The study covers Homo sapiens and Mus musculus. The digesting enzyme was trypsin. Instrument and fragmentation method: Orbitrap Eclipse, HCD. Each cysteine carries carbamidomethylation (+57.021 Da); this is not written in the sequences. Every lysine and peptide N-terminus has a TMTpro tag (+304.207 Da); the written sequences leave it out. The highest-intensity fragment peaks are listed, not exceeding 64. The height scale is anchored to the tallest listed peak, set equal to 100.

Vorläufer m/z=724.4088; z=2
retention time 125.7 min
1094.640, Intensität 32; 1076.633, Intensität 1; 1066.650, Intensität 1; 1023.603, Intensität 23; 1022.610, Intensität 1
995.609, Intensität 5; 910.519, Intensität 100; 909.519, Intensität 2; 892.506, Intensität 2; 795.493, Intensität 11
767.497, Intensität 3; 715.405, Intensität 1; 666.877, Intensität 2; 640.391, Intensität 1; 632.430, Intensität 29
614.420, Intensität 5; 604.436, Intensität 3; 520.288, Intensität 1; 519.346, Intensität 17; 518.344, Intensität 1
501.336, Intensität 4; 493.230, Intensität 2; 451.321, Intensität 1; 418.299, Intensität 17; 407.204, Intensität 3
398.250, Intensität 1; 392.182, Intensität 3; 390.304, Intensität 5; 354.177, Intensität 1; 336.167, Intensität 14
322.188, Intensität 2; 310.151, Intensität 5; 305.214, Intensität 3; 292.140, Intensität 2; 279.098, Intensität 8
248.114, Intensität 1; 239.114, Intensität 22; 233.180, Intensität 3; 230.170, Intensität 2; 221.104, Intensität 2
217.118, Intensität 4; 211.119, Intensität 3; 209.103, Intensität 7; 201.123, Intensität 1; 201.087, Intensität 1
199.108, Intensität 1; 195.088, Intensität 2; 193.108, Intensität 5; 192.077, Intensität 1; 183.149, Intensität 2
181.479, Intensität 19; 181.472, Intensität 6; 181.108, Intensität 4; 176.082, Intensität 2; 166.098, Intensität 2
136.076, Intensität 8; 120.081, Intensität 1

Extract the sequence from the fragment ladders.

The precursor, m/z 724.4088 with charge state 2+, has neutral mass 1446.803 Da.

b ions read from the N-terminal end; the starting point is a proton (1.007):
b1 418.299: +417.292 = L/I with the terminal +304.21
b2 519.346: +101.047 = T
b3 632.430: +113.084 = L/I
b4 795.493: +163.063 = Y
b5 910.519: +115.026 = D
b6 1023.603: +113.084 = L/I
b7 1094.640: +71.037 = A
Last b ion to whole peptide (MH+, less water): 335.16 = a gap that this step does not resolve

These singly charged ions give only part of the sequence: LTLYDLA{335.16}. I and L are not distinguished.

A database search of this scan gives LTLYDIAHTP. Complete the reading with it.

HTP accounts for the 335.16 gap (calc. 335.159).
Peptide mass: 1446.804 Da (calculated).

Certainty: very high, 99%
Identified fragments: 136.076 immonium Y | 181.108 internal-AH-CO | 199.108 y(2)-H2O | 209.103 internal-AH | 211.119 internal-HT-CO | 217.118 y(2) | 221.104 internal-HT-H2O | 239.114 internal-HT | 279.098 internal-YD | 292.140 internal-AHT-H2O | 305.214 tag ion | 310.151 internal-AHT | 322.188 internal-IAH | 336.167 y(3)-H2O | 354.177 y(3) | 390.304 a(1) | 392.182 internal-LYD | 407.204 y(4)-H2O | 418.299 b(1) | 493.230 internal-TLYD | 501.336 b(2)-H2O | 519.346 b(2) | 520.288 y(5)-H2O | 604.436 a(3) | 614.420 b(3)-H2O | 632.430 b(3) | 666.877 b(9) 2+ | 715.405 p-H2O 2+ | 767.497 a(4) | 795.493 b(4) | 892.506 b(5)-H2O | 910.519 b(5) | 995.609 a(6) | 1023.603 b(6) | 1066.650 a(7) | 1076.633 b(7)-H2O | 1094.640 b(7)